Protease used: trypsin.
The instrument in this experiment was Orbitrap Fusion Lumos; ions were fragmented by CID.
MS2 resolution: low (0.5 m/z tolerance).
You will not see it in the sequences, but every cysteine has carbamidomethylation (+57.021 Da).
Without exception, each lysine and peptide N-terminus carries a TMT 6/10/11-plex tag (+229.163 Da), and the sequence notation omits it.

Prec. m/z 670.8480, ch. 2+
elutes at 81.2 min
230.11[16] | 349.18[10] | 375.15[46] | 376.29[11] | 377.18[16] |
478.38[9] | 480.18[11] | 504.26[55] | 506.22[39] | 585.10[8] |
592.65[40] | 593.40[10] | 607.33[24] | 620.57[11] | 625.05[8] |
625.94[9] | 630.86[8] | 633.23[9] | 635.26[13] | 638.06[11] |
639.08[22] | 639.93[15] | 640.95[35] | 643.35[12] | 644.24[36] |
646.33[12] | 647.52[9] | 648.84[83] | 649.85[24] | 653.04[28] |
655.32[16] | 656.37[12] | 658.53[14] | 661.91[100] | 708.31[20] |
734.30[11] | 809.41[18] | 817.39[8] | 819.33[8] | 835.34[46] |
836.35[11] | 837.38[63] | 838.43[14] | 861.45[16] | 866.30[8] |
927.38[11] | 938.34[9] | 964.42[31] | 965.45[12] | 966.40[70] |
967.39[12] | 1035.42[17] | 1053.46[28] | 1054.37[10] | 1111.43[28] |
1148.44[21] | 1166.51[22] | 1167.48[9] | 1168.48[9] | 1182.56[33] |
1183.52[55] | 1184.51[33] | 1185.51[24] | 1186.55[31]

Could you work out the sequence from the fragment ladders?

Precursor record: m/z 670.8480 | charge 2+ | neutral mass 1339.681 Da.

y fragments, read from the C-terminus, starting with one water and one proton (19.018):
y 375.15: +356.13 = an open gap
y 504.26: +129.11 = E
y 633.23: +128.97 = E
y 734.30: +101.07 = T
y 835.34: +101.04 = T
y 964.42: +129.08 = E
From the last y ion to the intact peptide (MH+): 376.27 = F with the terminal +229.16

b-ion series, N-terminus onward, starting at 1.007 (a proton):
b1 377.18: +376.17 = F with the terminal +229.16
b2 506.22: +129.04 = E
b3 607.33: +101.11 = T
b4 708.31: +100.98 = T
b5 837.38: +129.07 = E
b6 966.40: +129.02 = E
b7 1053.46: +87.06 = S
b8 1166.51: +113.05 = L/I
Mass difference, last b ion to MH+ minus H2O: 156.17 = R

The match is the peptide FETTEESLR. Its calculated mass is 1339.682 Da. The mass differences alone cannot distinguish L from I.

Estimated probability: 99%
Explained peaks: 375.15 y(3); 504.26 y(4); 633.23 y(5); 734.30 y(6); 835.34 y(7); 964.42 y(8); 377.18 b(1); 506.22 b(2); 607.33 b(3); 708.31 b(4); 837.38 b(5); 966.40 b(6); 1053.46 b(7); 1166.51 b(8); 817.39 y(7)-H2O; 819.33 b(5)-H2O; 1035.42 b(7)-H2O; 1148.44 b(8)-H2O; 349.18 a(1); 478.38 a(2); 809.41 a(5); 661.91 precursor-H2O++; 376.29 y(3) isotope; 836.35 y(7) isotope; 838.43 b(5) isotope; 965.45 y(8) isotope; 967.39 b(6) isotope; 1054.37 b(7) isotope; 1167.48 b(8) isotope